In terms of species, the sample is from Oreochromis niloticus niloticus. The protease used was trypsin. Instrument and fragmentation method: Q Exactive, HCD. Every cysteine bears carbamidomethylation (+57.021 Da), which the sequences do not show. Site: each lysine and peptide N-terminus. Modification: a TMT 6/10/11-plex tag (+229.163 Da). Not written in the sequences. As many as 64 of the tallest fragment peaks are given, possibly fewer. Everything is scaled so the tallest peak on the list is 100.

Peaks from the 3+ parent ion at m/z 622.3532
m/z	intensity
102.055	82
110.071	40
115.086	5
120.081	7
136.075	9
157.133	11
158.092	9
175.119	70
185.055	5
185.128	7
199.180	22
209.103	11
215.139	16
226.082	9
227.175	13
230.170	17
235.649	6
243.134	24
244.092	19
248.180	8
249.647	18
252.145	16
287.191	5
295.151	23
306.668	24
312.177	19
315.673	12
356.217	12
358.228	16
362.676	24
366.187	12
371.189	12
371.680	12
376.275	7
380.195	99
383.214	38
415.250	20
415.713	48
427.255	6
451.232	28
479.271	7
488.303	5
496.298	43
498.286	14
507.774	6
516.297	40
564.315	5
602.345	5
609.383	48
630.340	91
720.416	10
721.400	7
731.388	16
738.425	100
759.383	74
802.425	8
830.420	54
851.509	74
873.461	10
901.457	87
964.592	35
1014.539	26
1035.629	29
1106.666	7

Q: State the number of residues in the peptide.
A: Residue count: 16.

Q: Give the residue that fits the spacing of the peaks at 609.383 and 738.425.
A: The difference is 129.042, which corresponds to glutamate (E), residue mass 129.043.

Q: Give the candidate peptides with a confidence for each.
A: GAGTNEAALIEILAHR
Estimated probability: 0.99

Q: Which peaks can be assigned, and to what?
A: y6 738.425 | b5 630.340 | b8 901.457 | Imm-E 102.055 | y7 851.509 | b6 759.383 | y1 175.119 | b7 830.420 | y5 609.383 | y4 496.298 | b4 516.297 | Imm-H 110.071 | y3 383.214 | y8 964.592 | y9 1035.629 | b9 1014.539 | IE internal 243.134 | y2-NH3 295.151 | LI-CO internal 199.180 | b3 415.250 | y2 312.177 | NE internal 244.092 | whole tag 230.170 | IE-CO internal 215.139 | b2 358.228 | a6 731.388 | b4-H2O 498.286 | LI internal 227.175 | LIE internal 356.217 | y3-NH3 366.187 | AL-CO internal 157.133 | AH internal 209.103 | y6-H2O 720.416 | a8 873.461 | NE-H2O internal 226.082 | y1-NH3 158.092 | a7 802.425 | AL internal 185.128 | y4-NH3 479.271 | y10 1106.666 | y6-NH3 721.400 | ALIE internal 427.255 | a5 602.345 | a4 488.303 | b1 287.191

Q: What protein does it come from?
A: Annexin (ANXA4, I3J673), residues 31 to 46.